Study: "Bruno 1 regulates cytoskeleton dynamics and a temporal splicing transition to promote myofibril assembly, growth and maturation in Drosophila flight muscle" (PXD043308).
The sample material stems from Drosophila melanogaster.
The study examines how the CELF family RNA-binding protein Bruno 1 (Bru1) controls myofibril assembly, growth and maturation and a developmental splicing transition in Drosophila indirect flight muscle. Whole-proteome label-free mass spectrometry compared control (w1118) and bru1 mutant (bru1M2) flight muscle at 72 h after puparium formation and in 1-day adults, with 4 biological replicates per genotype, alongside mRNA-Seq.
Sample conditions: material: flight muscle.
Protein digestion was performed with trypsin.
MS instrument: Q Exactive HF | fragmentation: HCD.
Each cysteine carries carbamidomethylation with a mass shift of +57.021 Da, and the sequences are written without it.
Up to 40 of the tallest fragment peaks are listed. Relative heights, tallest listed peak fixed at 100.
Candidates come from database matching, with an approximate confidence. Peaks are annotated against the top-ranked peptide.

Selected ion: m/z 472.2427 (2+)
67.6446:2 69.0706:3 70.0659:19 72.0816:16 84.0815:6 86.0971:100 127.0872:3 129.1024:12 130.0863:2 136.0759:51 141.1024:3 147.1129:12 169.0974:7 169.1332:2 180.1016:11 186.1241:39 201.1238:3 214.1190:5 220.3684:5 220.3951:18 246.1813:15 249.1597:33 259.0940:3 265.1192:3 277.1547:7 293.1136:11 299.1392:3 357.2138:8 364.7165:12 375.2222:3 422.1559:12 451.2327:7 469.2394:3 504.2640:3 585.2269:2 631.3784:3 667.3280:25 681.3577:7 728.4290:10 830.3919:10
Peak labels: imm(V) (72.0816); imm(K-NH3) (84.0815); imm(L/I) (86.0971); y1-H2O (129.1024); y1-NH3 (130.0863); imm(Y) (136.0759); y1 (147.1129); y2 (246.1813); a2 (249.1597); int(EE) (259.0940); int(YE-CO) (265.1192); b2 (277.1547); int(YE) (293.1136); y3-H2O (357.2138); y3 (375.2222); int(YEE) (422.1559); y4 (504.2640); y5 (667.3280); y6 (830.3919)
Possible sequences: {"IYYEEVK": "very strong"}
Modified residues: none | Elemental formula: C45H66N8O14 | Mass error: +1.1 ppm | Matched intensity: 66% | Cleavages seen: 6 of 6 | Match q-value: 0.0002 | Neutral mass: 942.471 Da